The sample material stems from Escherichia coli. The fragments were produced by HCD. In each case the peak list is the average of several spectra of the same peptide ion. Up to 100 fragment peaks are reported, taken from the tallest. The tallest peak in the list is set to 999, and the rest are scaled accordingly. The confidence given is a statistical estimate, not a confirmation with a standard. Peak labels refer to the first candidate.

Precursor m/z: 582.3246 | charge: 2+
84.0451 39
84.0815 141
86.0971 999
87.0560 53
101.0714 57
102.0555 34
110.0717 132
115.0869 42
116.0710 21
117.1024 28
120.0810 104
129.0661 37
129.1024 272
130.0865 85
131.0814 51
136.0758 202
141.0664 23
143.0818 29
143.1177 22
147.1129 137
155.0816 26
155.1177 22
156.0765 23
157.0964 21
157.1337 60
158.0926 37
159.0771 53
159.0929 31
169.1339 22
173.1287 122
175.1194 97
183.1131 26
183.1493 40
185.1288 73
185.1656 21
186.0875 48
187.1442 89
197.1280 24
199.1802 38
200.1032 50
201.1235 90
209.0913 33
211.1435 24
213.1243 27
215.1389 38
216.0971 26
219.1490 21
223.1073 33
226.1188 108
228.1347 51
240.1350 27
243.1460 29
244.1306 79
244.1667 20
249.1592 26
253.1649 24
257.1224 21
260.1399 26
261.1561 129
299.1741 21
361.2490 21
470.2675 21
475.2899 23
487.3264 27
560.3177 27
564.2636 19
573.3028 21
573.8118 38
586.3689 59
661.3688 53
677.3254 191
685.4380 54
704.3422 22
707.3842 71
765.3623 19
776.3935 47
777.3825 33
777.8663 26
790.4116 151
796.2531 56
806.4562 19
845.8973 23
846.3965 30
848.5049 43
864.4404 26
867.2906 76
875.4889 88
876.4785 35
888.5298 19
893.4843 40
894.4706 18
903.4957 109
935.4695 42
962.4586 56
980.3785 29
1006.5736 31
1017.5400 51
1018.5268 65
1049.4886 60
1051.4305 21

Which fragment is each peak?
y1 at 147.1129, y2 at 261.1561, y4 at 487.3264, y4^2 at 244.1667, b5 at 677.3254, b6 at 790.4116, b7 at 903.4957, b8 at 1017.5400, y1-18 at 129.1024, y1-17 at 130.0865, y2-18 at 243.1460, y2-17 at 244.1306, b2-17 at 253.1649, a7 at 875.4889, prec-17^2 at 573.8118, imm. E-18 at 84.0451, imm. K-17 at 84.0815, imm. L/I at 86.0971, imm. N at 87.0560, imm. E at 102.0555, imm. Y at 136.0758, a7+i at 876.4785, b8+i at 1018.5268

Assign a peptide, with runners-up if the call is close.
* LRYEDLLNK, very strong

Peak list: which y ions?
y1, y2 and y4.

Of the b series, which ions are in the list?
b5, b6, b7 and b8.